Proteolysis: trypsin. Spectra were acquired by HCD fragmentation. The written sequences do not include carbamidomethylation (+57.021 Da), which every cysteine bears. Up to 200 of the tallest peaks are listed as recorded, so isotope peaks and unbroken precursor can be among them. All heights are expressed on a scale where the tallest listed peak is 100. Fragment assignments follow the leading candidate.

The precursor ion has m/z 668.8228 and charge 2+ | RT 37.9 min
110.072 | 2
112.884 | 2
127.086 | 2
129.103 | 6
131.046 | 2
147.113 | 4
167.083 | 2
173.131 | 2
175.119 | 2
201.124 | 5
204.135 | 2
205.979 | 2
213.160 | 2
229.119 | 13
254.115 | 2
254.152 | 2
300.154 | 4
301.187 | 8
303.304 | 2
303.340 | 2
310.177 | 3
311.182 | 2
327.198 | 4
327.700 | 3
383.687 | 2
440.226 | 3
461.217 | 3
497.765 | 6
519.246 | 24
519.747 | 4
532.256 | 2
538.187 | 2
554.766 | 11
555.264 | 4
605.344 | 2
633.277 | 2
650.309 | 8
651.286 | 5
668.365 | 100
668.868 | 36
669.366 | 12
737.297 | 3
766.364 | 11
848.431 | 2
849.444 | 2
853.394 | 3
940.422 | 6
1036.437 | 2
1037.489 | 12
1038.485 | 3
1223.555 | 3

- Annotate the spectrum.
  y1 +K: 147.113
y2 +G: 204.135
y3 +P: 301.187
y4 +C: 461.217
y5 +A: 532.256
y7 +PH: 766.364
y7^2: 383.687
y8 +S: 853.394
y9 +S: 940.422
y10 +P: 1037.489
y10^2: 519.246
y11^2 +A: 554.766
y12 +D: 1223.555
b2 +LD: 229.119
b3 +A: 300.154
b10: 1036.437
y1-18: 129.103
b7-18: 650.309
a2: 201.124
imm(H): 110.072
y10^2 M+1: 519.747
y11^2 M+1: 555.264
y10 M+1: 1038.485

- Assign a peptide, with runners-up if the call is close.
  LDAPSSPHACPGK (confident)

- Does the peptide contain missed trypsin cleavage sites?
  Missed sites: 0.